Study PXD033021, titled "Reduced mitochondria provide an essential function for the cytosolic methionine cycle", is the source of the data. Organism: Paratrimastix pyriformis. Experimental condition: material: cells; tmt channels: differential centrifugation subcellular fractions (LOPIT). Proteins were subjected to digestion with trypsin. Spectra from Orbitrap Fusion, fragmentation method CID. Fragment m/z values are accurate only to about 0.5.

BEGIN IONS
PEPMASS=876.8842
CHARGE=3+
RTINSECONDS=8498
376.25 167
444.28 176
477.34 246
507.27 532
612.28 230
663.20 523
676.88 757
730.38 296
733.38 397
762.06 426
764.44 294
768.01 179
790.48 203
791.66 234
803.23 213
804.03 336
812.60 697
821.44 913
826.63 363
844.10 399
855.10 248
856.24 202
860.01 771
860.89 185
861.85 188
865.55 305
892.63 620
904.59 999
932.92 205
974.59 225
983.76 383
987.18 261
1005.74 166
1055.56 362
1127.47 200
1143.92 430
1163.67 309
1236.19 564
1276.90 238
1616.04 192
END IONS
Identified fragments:
376.25	y1 +K(+229.16)
477.34	y2 +T
764.44	y4 +TW
821.44	y5 +G
892.63	y6 +A
1005.74	y7 +L
1163.67	y9 +GT
1276.90	y10 +L
1616.04	y13 +PIE
987.18	y14^2 +K(+229.16)
1143.92	y17^2 +TVI
444.28	b2 +(+229.16)-LT
507.27	b5^2 +VIK(+229.16)
612.28	b7^2 +PI
676.88	b8^2 +E
733.38	b9^2 +L
762.06	b10^2 +G
812.60	b11^2 +T
904.59	b13^2 +LA
932.92	b14^2 +G
983.76	b15^2 +T
1127.47	b17^2 +WT
974.59	b15-H2O^2
Ranking: {"(+229.16)-LTVIK(+229.16)PIELGTLAGTWTK(+229.16)": "99%"}
Modifications: a TMT 6/10/11-plex tag on the N-terminus, a TMT 6/10/11-plex tag on K5 and a TMT 6/10/11-plex tag on K18 | Chemical formula: C115[13C]12H213N24[15N]3O31 | Calculated monoisotopic mass: 2627.6234 Da | Mass error: +2.8 ppm | Explained intensity: 62% | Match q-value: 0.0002 | Protein match: Tenascin (PAPYR_951, A0ABQ8UT77) | Residues: 1291-1308 | Species: Paratrimastix pyriformis | Observed mass: 2627.631 Da